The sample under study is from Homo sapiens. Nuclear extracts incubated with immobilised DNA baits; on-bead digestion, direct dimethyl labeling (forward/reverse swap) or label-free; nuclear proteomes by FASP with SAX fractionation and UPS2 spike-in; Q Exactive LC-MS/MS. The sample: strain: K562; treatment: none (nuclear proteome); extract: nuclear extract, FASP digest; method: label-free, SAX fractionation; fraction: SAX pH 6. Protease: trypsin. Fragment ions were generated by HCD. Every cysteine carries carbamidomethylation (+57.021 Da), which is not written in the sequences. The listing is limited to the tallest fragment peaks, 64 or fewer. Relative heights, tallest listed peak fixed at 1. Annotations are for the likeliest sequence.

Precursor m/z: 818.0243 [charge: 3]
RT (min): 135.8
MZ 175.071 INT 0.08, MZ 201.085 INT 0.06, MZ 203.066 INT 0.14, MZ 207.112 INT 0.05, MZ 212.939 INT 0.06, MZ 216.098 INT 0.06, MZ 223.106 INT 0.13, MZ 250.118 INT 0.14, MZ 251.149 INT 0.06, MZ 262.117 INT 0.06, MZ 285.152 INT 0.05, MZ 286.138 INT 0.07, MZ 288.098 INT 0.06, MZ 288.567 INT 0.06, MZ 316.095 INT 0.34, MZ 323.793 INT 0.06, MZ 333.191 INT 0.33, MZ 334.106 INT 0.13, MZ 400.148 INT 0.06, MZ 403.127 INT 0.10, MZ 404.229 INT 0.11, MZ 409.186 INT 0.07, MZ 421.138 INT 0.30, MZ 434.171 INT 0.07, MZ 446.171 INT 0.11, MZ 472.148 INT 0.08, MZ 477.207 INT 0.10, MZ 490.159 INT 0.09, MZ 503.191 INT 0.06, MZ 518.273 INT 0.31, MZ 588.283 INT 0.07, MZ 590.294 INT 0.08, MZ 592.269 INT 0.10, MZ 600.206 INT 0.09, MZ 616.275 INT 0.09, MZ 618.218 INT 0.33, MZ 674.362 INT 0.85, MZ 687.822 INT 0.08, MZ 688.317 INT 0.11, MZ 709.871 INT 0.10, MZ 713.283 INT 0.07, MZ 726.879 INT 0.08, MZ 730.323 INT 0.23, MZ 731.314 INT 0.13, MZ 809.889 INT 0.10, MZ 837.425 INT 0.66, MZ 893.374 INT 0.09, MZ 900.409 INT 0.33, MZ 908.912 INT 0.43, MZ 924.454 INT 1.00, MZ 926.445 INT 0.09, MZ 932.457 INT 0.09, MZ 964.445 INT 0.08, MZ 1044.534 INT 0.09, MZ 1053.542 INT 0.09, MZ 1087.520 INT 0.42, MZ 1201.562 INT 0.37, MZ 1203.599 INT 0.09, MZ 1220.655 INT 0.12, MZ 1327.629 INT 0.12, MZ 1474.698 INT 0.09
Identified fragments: y2+ 333.19; y3+ 404.23; y4+ 518.27; y6+ 674.36; y7+ 837.43; y8+ 924.45; y9+ 1087.52; y10+ 1201.56; y16++ 908.91; b2+ 203.07; b3+ 334.11; b4+ 421.14; y16-NH3++ 900.41; b3-H2O+ 316.10; b4-H2O+ 403.13; b5-H2O+ 490.16; b6-H2O+ 618.22; a2+ 175.07; int(SQ) 216.10; int(MSSQ) 434.17; int(PSCT) 446.17; int(PSCTG) 503.19; int(PSCTGL) 616.28
Leading candidate: DSMSSQPSCTGLNYSYGVNAWK
Estimated confidence: 99%
Mods: only the fixed ones
Error: +1.6 ppm
Taxon: Homo sapiens
Measured neutral mass: 2451.051 Da
Order taken from the database: D1-S2, S5-Q6, P7-L12, G17-V18, W21-K22